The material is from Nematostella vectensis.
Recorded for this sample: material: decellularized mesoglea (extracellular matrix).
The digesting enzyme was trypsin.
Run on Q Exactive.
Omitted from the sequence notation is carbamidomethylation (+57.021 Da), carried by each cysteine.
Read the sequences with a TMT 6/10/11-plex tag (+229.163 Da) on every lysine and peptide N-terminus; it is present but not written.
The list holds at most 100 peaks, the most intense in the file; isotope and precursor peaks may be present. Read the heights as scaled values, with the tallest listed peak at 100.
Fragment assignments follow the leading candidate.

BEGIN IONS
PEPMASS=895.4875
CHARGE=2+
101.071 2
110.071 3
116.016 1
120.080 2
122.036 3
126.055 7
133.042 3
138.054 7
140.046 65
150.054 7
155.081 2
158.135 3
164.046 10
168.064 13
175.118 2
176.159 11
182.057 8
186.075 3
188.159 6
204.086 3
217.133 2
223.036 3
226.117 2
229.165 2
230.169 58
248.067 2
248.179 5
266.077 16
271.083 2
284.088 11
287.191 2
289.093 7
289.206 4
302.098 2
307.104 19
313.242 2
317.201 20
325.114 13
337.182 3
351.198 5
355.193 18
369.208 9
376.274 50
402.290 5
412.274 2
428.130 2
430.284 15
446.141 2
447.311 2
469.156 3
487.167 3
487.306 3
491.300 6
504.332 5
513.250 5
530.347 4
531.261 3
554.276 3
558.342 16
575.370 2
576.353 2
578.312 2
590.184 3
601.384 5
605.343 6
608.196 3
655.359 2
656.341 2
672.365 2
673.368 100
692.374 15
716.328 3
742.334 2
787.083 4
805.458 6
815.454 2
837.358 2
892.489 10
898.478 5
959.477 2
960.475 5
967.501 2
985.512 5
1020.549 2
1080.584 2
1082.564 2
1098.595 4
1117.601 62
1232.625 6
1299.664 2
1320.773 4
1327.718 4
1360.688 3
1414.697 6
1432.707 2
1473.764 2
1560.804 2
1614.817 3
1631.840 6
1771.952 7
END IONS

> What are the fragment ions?
376.274 is y1+ +K | 491.300 is y2+ +D | 605.343 is y3+ +N | 692.374 is y4+ +S | 805.458 is y5+ +L | 892.489 is y6+ +S | 1020.549 is y7+ +Q | 1117.601 is y8+ +P | 1232.625 is y9+ +D | 1360.688 is y10+ +Q | 1473.764 is y11+ +L | 317.201 is b1+ +S | 430.284 is b2+ +L | 558.342 is b3+ +Q | 673.368 is b4+ +D | 898.478 is b6+ +PQ | 985.512 is b7+ +S | 1098.595 is b8+ +L | 1299.664 is b10+ +SN | 1414.697 is b11+ +D | 412.274 is b2-H2O+ | 655.359 is b4-H2O+ | 656.341 is b4-NH3+ | 967.501 is b7-H2O+ | 1080.584 is b8-H2O+ | 289.206 is a1+ | 402.290 is a2+ | 530.347 is a3+ | 226.117 is PQ internal | 101.071 is Q immonium | 230.169 is cleaved tag

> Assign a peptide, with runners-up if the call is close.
{"SLQDPQSLSNDK": "99%"}

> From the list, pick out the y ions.
y1, y2, y3, y4, y5, y6, y7, y8, y9, y10 and y11.

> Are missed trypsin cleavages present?
There are none.

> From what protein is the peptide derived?
Very long-chain specific acyl-CoA dehydrogenase, mitochondrial (NEMVEDRAFT_v1g226991, A7SA87), residues 546 to 557.

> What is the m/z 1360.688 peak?
m/z 1360.688 is labelled y10+, which refers to the last 10 residues (QDPQSLSNDK), charge 1+.